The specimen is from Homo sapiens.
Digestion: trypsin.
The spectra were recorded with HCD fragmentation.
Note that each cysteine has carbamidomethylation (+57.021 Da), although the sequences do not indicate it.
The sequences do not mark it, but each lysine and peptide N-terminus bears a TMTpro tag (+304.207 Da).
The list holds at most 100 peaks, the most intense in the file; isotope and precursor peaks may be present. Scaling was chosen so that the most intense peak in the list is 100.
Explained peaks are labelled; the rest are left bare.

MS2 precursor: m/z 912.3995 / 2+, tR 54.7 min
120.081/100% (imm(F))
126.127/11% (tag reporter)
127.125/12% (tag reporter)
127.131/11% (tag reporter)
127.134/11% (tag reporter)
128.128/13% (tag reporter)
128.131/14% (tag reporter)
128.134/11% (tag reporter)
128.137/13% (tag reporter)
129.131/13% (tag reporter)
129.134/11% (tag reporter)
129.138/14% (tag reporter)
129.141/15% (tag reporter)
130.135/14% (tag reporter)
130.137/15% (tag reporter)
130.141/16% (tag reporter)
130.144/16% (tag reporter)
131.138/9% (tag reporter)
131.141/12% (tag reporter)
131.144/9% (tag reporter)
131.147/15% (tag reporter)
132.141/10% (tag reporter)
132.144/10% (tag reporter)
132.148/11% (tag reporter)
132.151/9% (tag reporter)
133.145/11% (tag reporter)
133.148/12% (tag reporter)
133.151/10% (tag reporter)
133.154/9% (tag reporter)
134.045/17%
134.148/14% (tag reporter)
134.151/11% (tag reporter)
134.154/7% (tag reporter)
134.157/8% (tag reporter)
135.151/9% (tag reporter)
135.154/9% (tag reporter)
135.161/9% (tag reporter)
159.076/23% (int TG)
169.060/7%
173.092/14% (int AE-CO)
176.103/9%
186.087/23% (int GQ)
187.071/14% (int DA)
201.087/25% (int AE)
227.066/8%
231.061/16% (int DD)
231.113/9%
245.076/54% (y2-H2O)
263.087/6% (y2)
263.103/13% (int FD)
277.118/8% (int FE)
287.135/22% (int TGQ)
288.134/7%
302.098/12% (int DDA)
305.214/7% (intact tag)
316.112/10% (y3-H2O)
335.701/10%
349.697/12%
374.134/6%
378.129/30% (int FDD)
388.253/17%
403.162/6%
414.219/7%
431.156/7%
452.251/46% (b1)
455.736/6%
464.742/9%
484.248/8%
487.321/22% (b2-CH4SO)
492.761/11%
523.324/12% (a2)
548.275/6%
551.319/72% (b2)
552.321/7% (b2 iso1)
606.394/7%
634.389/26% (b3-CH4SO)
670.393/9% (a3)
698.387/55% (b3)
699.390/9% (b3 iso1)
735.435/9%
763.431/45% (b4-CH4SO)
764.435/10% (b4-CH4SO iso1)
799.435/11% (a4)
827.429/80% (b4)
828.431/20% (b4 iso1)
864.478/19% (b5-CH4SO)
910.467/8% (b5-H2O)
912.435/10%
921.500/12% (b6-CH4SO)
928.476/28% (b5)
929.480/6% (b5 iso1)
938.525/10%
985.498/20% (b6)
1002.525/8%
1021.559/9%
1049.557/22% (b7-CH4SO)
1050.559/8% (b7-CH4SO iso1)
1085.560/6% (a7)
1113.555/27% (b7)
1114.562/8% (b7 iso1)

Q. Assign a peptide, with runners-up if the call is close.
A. {"M(ox)VFETGQFDDAED": "firm"}

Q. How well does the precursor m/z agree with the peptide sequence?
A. We calculate m/z 912.4019, so the error is -2.6 ppm.

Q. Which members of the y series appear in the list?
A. y2.

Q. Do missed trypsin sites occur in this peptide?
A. No missed sites.

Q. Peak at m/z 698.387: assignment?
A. mz=698.387; ion=b3; description=the first 3 residues (MVF), charge 1+